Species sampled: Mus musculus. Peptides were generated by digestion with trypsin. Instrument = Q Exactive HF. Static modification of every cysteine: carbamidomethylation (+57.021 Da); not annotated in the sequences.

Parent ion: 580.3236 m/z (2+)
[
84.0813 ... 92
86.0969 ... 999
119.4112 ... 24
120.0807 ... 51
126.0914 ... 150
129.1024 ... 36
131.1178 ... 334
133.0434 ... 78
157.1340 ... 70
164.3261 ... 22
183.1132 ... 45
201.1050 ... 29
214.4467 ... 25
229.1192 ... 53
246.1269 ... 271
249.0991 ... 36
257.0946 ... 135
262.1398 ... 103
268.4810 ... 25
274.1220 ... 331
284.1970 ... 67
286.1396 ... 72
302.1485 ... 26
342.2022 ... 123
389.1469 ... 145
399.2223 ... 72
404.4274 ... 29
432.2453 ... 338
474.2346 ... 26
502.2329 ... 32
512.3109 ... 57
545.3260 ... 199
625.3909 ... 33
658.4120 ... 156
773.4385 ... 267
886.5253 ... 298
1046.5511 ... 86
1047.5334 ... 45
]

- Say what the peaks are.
  262.1398  y2
432.2453  y3
545.3260  y4
658.4120  y5
773.4385  y6
886.5253  y7
1046.5511  y8
274.1220  b2
502.2329  b4
129.1024  y1-H2O
246.1269  a2
474.2346  a4
229.1192  int(LD)
284.1970  int(LK[Acetyl])
286.1396  int(K[Acetyl]D)
342.2022  int(LDI)
389.1469  int(CLD)
399.2223  int(LK[Acetyl]D)
512.3109  int(DILK[Acetyl])
84.0813  immonium K-NH3
86.0969  immonium L/I
126.0914  immonium K(ac)-NH3
133.0434  immonium C(cam)

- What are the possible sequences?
  ICLDILK[Acetyl]DK
Confidence: high
Next best: none

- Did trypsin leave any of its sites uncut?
  No missed sites.

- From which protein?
  Ubiquitin-conjugating enzyme E2 C (Ube2c, Q9D1C1), residues 113 to 121; it is shared, with other genes numbering 1.